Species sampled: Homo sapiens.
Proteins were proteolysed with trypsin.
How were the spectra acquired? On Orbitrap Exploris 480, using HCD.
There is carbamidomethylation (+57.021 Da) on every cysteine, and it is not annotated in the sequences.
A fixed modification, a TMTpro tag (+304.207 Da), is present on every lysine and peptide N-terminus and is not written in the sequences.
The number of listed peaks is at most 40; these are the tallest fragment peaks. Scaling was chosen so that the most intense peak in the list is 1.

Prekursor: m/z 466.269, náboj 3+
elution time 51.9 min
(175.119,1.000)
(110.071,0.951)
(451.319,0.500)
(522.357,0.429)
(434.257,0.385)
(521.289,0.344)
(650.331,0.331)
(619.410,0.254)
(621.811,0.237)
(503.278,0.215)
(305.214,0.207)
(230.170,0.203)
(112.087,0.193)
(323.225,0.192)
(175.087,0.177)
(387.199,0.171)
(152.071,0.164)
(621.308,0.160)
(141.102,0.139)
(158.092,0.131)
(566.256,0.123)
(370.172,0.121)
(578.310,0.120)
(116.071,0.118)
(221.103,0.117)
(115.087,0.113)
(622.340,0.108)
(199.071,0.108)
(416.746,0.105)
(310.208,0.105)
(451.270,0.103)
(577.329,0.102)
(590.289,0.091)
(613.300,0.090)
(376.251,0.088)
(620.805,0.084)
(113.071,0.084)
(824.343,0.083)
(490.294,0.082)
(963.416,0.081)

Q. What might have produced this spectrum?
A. ESEQPAK
Probability: 0.99

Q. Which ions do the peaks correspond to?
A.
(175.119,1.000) ?
(110.071,0.951) ?
(451.319,0.500) y1
(522.357,0.429) y2
(434.257,0.385) b1
(521.289,0.344) b2
(650.331,0.331) b3
(619.410,0.254) y3
(621.811,0.237) ?
(503.278,0.215) b2-H2O
(305.214,0.207) tag ion
(230.170,0.203) ?
(112.087,0.193) ?
(323.225,0.192) ?
(175.087,0.177) ?
(387.199,0.171) ?
(152.071,0.164) ?
(621.308,0.160) ?
(141.102,0.139) ?
(158.092,0.131) ?
(566.256,0.123) ?
(370.172,0.121) ?
(578.310,0.120) ?
(116.071,0.118) ?
(221.103,0.117) ?
(115.087,0.113) ?
(622.340,0.108) a3
(199.071,0.108) ?
(416.746,0.105) ?
(310.208,0.105) y3^2+
(451.270,0.103) ?
(577.329,0.102) ?
(590.289,0.091) ?
(613.300,0.090) ?
(376.251,0.088) ?
(620.805,0.084) ?
(113.071,0.084) ?
(824.343,0.083) ?
(490.294,0.082) ?
(963.416,0.081) ?